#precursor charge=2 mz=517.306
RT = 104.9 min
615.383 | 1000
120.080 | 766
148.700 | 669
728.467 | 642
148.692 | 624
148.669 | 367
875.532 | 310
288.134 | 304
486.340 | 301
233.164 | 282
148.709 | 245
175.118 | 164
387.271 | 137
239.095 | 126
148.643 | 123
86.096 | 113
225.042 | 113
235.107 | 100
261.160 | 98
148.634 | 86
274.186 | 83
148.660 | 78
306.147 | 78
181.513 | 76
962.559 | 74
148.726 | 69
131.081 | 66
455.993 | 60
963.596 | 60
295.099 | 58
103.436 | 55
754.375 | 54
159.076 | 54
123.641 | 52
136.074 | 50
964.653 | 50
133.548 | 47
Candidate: ASFLEVLVR 0.99
Chemical formula: C48H80N12O13
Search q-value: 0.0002
From protein: Eukaryotic translation initiation factor 3 subunit J (EIF3J, O75822)
Organism: Homo sapiens
Precursor neutral mass: 1032.597 Da
Cleavage: one end was not made by the enzyme
Stretches of unproven order: none
Fragment ions: y1 +R 175.118; y2 +V 274.186; y3 +L 387.271; y4 +V 486.340; y5 +E 615.383; y6 +L 728.467; y7 +F 875.532; y8 +S 962.559; b2 +AS 159.076; b3 +F 306.147; b3-18 288.134; a2 131.081; internal-FL-28 233.164; internal-SF 235.107; internal-FL 261.160; imm. L/I 86.096; imm. F 120.080

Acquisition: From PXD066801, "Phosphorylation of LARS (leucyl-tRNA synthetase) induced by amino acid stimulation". Sample organism: Homo sapiens. Sample details: strain: HEK293T; material: cells; genotype: overexpression of FLAG-tagged LARS; extract: anti-FLAG affinity purification, in-gel digest of LARS band. Enzyme used for proteolysis: trypsin. Mass spectrometer used: Orbitrap Eclipse.